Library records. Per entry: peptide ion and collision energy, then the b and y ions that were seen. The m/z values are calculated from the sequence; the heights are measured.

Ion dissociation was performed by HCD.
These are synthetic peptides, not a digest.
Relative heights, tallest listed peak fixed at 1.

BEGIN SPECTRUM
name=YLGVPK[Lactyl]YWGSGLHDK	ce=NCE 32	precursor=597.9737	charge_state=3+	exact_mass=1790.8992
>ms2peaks
147.113[0.29] <y1>;200.103[0.01] <y3++>;262.140[1.00] <y2>;277.155[0.76] <b2>;334.176[0.24] <b3>;365.710[0.01] <b6++>;399.199[0.13] <y3>;433.245[0.06] <b4>;450.222[0.03] <y8++>;512.283[0.03] <y4>;
530.297[0.01] <b5>;531.754[0.01] <y9++>;540.282[0.01] <b8++>;569.304[0.04] <y5>;631.812[0.03] <y10++>;656.336[0.06] <y6>;680.338[0.65] <y11++>;697.361[0.01] <b12++>;713.358[0.18] <y7>;729.872[0.01] <y12++>;
730.413[0.01] <b6>;758.383[0.01] <y13++>;893.477[0.01] <b7>;899.437[0.16] <y8>;1062.500[0.25] <y9>;1262.616[0.03] <y10>;1359.669[0.07] <y11>
END SPECTRUM

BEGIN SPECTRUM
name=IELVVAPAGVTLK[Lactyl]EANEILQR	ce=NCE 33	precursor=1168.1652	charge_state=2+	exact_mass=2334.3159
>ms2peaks
175.119[0.17] <y1>;243.134[0.71] <b2>;303.178[0.05] <y2>;356.218[0.54] <b3>;416.262[0.09] <y3>;455.286[0.19] <b4>;529.346[0.10] <y4>;554.355[0.03] <b5>;658.388[0.02] <y5>;722.445[0.02] <b7>;
772.431[0.08] <y6>;843.468[0.20] <y7>;855.973[0.04] <y15++>;972.511[0.19] <y8>;1172.627[0.22] <y9>;1285.711[0.12] <y10>;1386.759[0.29] <y11>;1485.827[0.04] <y12>;1542.849[0.14] <y13>;1613.886[0.08] <y14>;
1710.938[1.00] <y15>;1781.976[0.26] <y16>;1881.044[0.12] <y17>
END SPECTRUM

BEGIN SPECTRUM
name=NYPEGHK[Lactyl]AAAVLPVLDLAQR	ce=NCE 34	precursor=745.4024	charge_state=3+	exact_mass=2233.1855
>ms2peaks
175.119[0.07] <y1>;278.114[0.06] <b2>;303.178[0.02] <y2>;374.215[0.03] <y3>;375.166[0.01] <b3>;456.269[0.12] <y8++>;485.225[0.01] <b8++>;487.299[0.19] <y4>;512.811[0.02] <y9++>;520.743[0.07] <b9++>;
556.262[0.10] <b10++>;602.326[0.13] <y5>;605.796[0.02] <b11++>;698.289[0.02] <b6>;715.410[0.22] <y6>;814.478[0.11] <y7>;898.405[0.04] <b7>;911.531[1.00] <y8>;969.442[0.05] <b8>;979.047[0.03] <y18++>;
1024.615[0.12] <y9>;1040.480[0.06] <b9>;1111.517[0.21] <b10>;1123.683[0.04] <y10>;1194.720[0.03] <y11>;1210.585[0.16] <b11>;1265.758[0.02] <y12>;1323.669[0.06] <b12>;1336.795[0.02] <y13>;1536.911[0.01] <y14>
END SPECTRUM

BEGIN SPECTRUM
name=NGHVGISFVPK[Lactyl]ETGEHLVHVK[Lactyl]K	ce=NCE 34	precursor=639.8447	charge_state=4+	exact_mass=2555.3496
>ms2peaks
147.113[0.18] <y1>;155.069[0.03] <b3++>;347.229[0.34] <y2>;446.297[0.16] <y3>;549.302[0.53] <y13+++>;559.819[0.04] <y9++>;583.356[0.17] <y4>;610.343[0.04] <y10++>;674.865[0.08] <y11++>;682.425[0.11] <y5>;
774.923[0.14] <y12++>;795.509[0.06] <y6>;823.449[1.00] <y13++>;872.983[0.04] <y14++>;911.473[0.15] <b9>;932.568[0.09] <y7>;1118.632[0.05] <y9>;1219.679[0.12] <y10>;1348.722[0.13] <y11>
END SPECTRUM

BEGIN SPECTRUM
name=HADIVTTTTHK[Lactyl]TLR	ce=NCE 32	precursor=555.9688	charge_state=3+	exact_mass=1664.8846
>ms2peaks
175.119[0.57] <y1>;209.103[1.00] <b2>;268.645[0.06] <b5++>;288.203[0.15] <y2>;295.187[0.07] <y4++>;319.169[0.10] <b6++>;324.130[0.40] <b3>;363.716[0.38] <y5++>;389.251[0.28] <y3>;414.240[0.37] <y6++>;
437.214[0.39] <b4>;464.764[0.24] <y7++>;515.288[0.07] <y8++>;536.283[0.37] <b5>;565.812[0.31] <y9++>;589.367[0.77] <y4>;615.346[0.11] <y10++>;637.330[0.12] <b6>;639.328[0.08] <b11++>;671.888[0.10] <y11++>;
689.852[0.05] <b12++>;726.426[0.77] <y5>;729.402[0.37] <y12++>;738.378[0.06] <b7>;764.920[0.33] <y13++>;827.473[0.65] <y6>;839.426[0.02] <b8>;928.521[0.44] <y7>;940.473[0.08] <b9>;1029.569[0.25] <y8>;
1077.532[0.01] <b10>;1130.616[0.53] <y9>;1229.685[0.09] <y10>
END SPECTRUM

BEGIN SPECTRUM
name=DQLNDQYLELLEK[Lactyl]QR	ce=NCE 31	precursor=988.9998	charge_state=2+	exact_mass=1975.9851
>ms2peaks
175.119[0.73] <y1>;244.093[1.00] <b2>;303.178[0.19] <y2>;357.177[0.26] <b3>;471.220[0.14] <b4>;503.294[0.27] <y3>;586.247[0.17] <b5>;632.336[0.50] <y4>;696.380[0.01] <y10++>;714.305[0.06] <b6>;
745.420[0.33] <y5>;858.504[0.36] <y6>;877.369[0.14] <b7>;931.486[0.03] <y14++>;987.547[0.56] <y7>;1100.631[0.63] <y8>;1119.495[0.06] <b9>;1232.579[0.02] <b10>;1263.694[0.39] <y9>;1391.753[0.13] <y10>;
1506.780[0.08] <y11>;1620.823[0.08] <y12>
END SPECTRUM

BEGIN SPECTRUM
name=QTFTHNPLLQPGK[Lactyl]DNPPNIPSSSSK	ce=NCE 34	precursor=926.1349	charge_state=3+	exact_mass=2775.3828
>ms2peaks
147.113[0.15] <y1>;234.145[0.08] <y2>;321.177[0.04] <y3>;365.169[0.03] <b6++>;408.209[0.04] <y4>;413.696[0.05] <b7++>;458.740[0.04] <y9++>;495.241[0.05] <y5>;507.267[0.32] <y10++>;590.809[0.03] <b10++>;
592.294[1.00] <y6>;615.289[0.06] <b5>;705.378[0.13] <y7>;729.331[0.22] <b6>;798.897[0.15] <y15++>;819.421[0.09] <y8>;916.473[0.30] <y9>;939.468[0.13] <b8>;1013.526[0.78] <y10>;1036.513[0.08] <b18++>;
1052.552[0.24] <b9>;1127.569[0.15] <y11>;1180.611[0.30] <b10>;1242.596[0.13] <y12>;1334.685[0.05] <b12>;1499.734[0.04] <y14>;1596.786[0.14] <y15>
END SPECTRUM